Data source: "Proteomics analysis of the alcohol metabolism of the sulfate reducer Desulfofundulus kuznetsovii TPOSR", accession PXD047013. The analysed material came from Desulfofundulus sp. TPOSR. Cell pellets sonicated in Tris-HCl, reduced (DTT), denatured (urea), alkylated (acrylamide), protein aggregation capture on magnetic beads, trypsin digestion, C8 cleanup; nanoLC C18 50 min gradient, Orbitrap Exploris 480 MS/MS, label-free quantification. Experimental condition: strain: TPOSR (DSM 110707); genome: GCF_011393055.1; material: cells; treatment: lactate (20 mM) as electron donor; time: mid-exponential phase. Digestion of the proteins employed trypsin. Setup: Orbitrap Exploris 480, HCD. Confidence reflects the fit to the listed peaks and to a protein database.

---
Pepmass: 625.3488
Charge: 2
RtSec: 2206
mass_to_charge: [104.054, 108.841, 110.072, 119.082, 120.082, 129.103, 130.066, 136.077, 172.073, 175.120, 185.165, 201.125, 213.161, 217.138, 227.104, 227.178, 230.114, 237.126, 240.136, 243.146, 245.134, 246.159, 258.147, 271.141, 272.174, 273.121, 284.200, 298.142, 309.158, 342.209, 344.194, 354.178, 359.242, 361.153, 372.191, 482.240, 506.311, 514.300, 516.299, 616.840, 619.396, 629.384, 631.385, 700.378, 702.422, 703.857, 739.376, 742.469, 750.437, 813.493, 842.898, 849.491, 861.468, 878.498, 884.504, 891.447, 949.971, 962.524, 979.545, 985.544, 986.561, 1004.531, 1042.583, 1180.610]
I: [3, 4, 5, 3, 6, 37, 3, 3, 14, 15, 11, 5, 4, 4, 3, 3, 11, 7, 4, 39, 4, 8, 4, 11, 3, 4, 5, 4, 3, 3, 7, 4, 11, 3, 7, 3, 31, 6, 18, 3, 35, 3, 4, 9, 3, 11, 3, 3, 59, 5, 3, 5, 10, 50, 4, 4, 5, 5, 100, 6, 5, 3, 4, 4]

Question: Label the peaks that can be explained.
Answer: 175.120 y1 +R, 246.159 y2 +A, 359.242 y3 +L, 506.311 y4 +F, 619.396 y5 +L, 750.437 y6 +M, 878.498 y7 +Q, 979.545 y8 +T, 172.073 b3 +GGG, 271.141 b4 +V, 372.191 b5 +T, 891.447 b9, 1004.531 b10 +L, 861.468 y7-NH3, 962.524 y8-NH3, 354.178 b5-H2O, 482.240 b6-H2O, 243.146 a4, 344.194 a5, 201.125 internal VT, 217.138 internal ML-CO, 230.114 internal TQ, 240.136 internal GVT-H2O, 245.134 internal ML, 258.147 internal GVT, 361.153 internal TQM, 104.054 Imm-M, 120.082 Imm-F

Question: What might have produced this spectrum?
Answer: GGGVTQMLFLAR
Reliability: 90%
Likely interfering peptide: LGLLAPEAMEFAGEGLKK (3+), giving 284.200 b3, 631.385 y6, 702.422 y7, 849.491 y8, 1180.610 y11